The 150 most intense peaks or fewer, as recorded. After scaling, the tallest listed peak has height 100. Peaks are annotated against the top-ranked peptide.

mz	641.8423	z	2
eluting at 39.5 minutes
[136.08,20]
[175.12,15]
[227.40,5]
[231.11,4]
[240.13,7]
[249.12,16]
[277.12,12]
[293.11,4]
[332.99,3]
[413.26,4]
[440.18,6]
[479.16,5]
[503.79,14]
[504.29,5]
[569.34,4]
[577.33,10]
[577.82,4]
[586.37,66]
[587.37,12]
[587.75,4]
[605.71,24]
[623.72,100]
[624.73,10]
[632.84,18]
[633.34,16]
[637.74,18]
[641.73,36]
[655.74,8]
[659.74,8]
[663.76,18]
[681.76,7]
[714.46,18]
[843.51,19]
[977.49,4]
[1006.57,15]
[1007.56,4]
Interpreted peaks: 136.08: Y immonium, 175.12: y1, 249.12: a2, 277.12: b2, 293.11: internal YE, 413.26: y7-H2O++, 440.18: b3, 503.79: y8++, 504.29: y8++ 13C, 569.34: y5-NH3, 577.33: y9++, 586.37: y5, 587.37: y5 13C, 632.84: parent-H2O++, 633.34: parent-H2O++ 13C, 714.46: y6, 843.51: y7, 1006.57: y8, 1007.56: y8 13C
Candidate: EFYEKPSVKR
Certainty: confident, 99%
Monoisotopic mass: 1281.6717 Da | Bonds covered: 6 of 9 | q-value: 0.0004 | Protein's organism: Streptococcus pneumoniae | Residues the ladder does not order: P6-K9

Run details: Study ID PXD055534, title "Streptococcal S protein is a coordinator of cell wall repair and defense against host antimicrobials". Derived from Streptococcus pneumoniae D39. Conditions of this sample: strain: D39; material: cell lysate; medium: C+Y medium; time: exponential phase (OD600 0.2); extract: GFP-Trap pull-down. Proteolysis was carried out with trypsin. Instrument used: Orbitrap Exploris 480.